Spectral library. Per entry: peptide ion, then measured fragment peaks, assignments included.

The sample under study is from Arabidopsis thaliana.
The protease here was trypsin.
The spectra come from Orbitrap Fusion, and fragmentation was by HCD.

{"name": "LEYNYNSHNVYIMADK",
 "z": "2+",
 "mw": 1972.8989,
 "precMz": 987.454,
 "peaks": [[110.071,14,"imm(H)"],[129.102,30,"y1-H2O"],[130.086,25,"y1-NH3"],[136.075,100,"imm(Y)"],[147.112,44,"y1"],[181.636,23],[215.139,66,"a2"],[226.118,12],[233.093,14],[243.134,84,"b2"],[244.132,16,"y2-H2O"],[249.159,12,"int YI-CO"],[250.119,16,"int YN-CO"],[252.110,15,"int HN"],[262.140,69,"y2"],[275.103,10],[277.156,11,"int YI"],[278.114,50,"int YN"],[318.113,15,"int MAD"],[333.177,67,"y3"],[339.141,12,"int NSH"],[351.180,11,"int HNV"],[377.181,9,"int NVY"],[406.198,15,"b3"],[438.208,10,"int SHNV"],[453.184,19,"int NSHN"],[464.218,69,"y4"],[490.260,10],[520.240,13,"b4"],[552.249,13],[568.745,10],[577.303,22,"y5"],[616.245,10],[629.289,9],[698.280,10],[715.320,25],[730.296,9],[740.363,22,"y6"],[785.365,16],[829.404,10],[839.430,12,"y7"],[840.438,16],[954.484,17],[976.412,10],[992.421,13],[993.431,19],[1005.421,11],[1021.459,12],[1091.533,9],[1106.503,9],[1135.484,19,"b9"],[1136.488,25,"b9 13C"],[1178.571,10],[1217.527,15,"b10-NH3"],[1234.552,21,"b10"],[1235.551,27,"b10 13C"],[1285.536,10],[1291.584,11],[1292.600,17],[1303.578,10],[1381.594,14],[1397.626,14,"b11"],[1398.614,20],[1455.679,17]]}
How sure: 0.99

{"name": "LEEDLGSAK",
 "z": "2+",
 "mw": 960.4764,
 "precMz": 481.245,
 "peaks": [[86.096,100,"imm(L/I)"],[102.055,11,"imm(E)"],[129.101,9,"y1-H2O"],[134.445,5],[137.319,5],[147.113,6,"y1"],[172.848,4],[181.630,18],[183.194,5],[215.139,54,"a2"],[218.150,9,"y2"],[243.134,21,"b2"],[305.180,8,"y3"],[356.111,7],[362.205,19,"y4"],[475.288,16,"y5"],[476.292,17],[590.320,6,"y6"],[591.321,10],[702.354,13],[719.357,19,"y7"],[720.360,43],[831.393,12],[848.396,8,"y8"],[849.405,36],[927.337,6]]}
How sure: 0.99

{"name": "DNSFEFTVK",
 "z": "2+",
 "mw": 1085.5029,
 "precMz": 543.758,
 "peaks": [[86.097,35],[88.040,37,"a1"],[120.082,36,"imm(F)"],[130.087,21,"y1-NH3"],[147.115,53,"y1"],[150.016,22],[181.632,99],[185.057,28],[213.052,38,"b2-NH3"],[230.080,61,"b2"],[246.183,39,"y2"],[299.105,24,"b3-H2O"],[401.152,29],[419.161,37],[494.307,61,"y4"],[554.065,20],[623.352,100,"y5"],[770.411,51,"y6"],[857.453,86,"y7"]]}
How sure: 0.99

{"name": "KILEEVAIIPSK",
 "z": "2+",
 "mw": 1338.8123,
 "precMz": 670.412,
 "peaks": [[129.102,51,"y1-H2O"],[130.085,3,"y1-NH3"],[147.112,12,"y1"],[157.097,3,"int PS-CO"],[173.092,3],[181.634,4],[185.091,5,"int PS"],[197.164,11],[214.191,4,"a2"],[216.134,3,"y2-H2O"],[224.177,3,"b2-H2O"],[225.159,3,"b2-NH3"],[234.144,13,"y2"],[242.186,7,"b2"],[243.133,4,"int LE"],[244.129,3],[258.108,5],[259.091,3,"int EE"],[300.156,3,"int EVA"],[302.148,4],[313.186,7,"y3-H2O"],[325.186,5],[327.274,4,"a3"],[331.197,100,"y3"],[336.129,3],[337.257,3,"b3-H2O"],[343.196,3],[353.178,3],[355.269,4,"b3"],[372.177,6,"int LEE"],[389.181,4],[413.240,3,"int EVAI"],[429.195,4,"int EEVA"],[444.280,16,"y4"],[471.246,3,"int LEEV"],[484.312,3,"b4"],[542.276,9],[542.335,8],[557.360,4,"y5"],[613.353,4,"b5"],[620.314,3],[627.373,2],[628.402,6,"y6"],[655.369,19],[661.903,3,"precursor-NH3^2"],[684.424,2,"a6"],[691.353,4],[692.352,4],[712.425,7,"b6"],[727.468,4,"y7"],[768.448,7],[783.460,19,"b7"],[841.477,19],[856.512,9,"y8"],[868.552,4,"a8"],[896.543,34,"b8"],[952.500,3],[970.520,14],[981.632,3,"a9"],[985.554,13,"y9"],[1009.627,23,"b9"],[1098.638,24,"y10"],[1140.625,3],[1211.724,6,"y11"]]}
How sure: 0.99